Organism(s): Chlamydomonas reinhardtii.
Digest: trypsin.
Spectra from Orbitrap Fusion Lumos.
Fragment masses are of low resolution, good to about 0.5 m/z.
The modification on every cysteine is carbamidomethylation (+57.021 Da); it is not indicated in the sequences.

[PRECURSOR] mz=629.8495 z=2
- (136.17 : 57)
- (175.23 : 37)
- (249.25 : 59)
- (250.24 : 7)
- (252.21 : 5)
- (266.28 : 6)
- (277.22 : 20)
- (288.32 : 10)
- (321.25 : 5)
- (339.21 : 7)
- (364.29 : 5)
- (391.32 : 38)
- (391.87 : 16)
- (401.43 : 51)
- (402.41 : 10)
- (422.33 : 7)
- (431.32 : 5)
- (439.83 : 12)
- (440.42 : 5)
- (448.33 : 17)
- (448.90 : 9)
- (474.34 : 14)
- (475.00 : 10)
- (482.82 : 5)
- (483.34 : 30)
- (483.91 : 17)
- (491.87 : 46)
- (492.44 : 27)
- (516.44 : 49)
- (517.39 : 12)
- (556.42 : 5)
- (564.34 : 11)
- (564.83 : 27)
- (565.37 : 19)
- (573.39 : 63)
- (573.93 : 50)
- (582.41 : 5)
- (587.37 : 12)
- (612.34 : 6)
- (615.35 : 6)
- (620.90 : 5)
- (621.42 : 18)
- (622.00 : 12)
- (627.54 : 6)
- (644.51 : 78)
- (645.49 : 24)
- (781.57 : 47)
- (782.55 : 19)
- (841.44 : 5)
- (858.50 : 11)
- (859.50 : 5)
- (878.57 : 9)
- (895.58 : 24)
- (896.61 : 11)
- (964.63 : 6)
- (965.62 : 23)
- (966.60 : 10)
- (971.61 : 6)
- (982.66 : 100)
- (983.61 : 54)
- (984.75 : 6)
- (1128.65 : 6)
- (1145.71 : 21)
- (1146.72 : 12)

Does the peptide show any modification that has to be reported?
The answer is no.

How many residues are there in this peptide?
Length: 10 residues.

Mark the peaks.
- y1, 175.23
- y2, 288.32
- y3, 401.43
- y4, 516.44
- y5, 644.51
- y6, 781.57
- y6 2+, 391.32
- y7, 895.58
- y7 2+, 448.33
- y8, 982.66
- y8 2+, 491.87
- y9, 1145.71
- y9 2+, 573.39
- b2, 277.22
- b3, 364.29
- b5, 615.35
- b7, 858.50
- b8, 971.61
- y5-NH3, 627.54
- y7-NH3, 878.57
- y8-H2O, 964.63
- y8-NH3, 965.62
- y8-H2O 2+, 482.82
- y9-NH3, 1128.65
- b7-NH3, 841.44
- a2, 249.25
- a5, 587.37
- precursor-H2O 2+, 620.90
- immonium Y, 136.17
- y3 iso1, 402.41
- y4 iso1, 517.39
- y5 iso1, 645.49
- y6 iso1, 782.55
- b7 iso1, 859.50
- y7 iso1, 896.61
- y8-NH3 iso1, 966.60
- y8 iso1, 983.61
- y9 iso1, 1146.72

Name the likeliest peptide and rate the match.
IYSNHKDILR 0.99

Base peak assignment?
Peak at m/z 982.66, assigned y8: the last 8 residues (SNHKDILR), charge 1+.

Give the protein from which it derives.
Small ribosomal subunit protein uS8c (rps8, P59775), residues 96 to 105.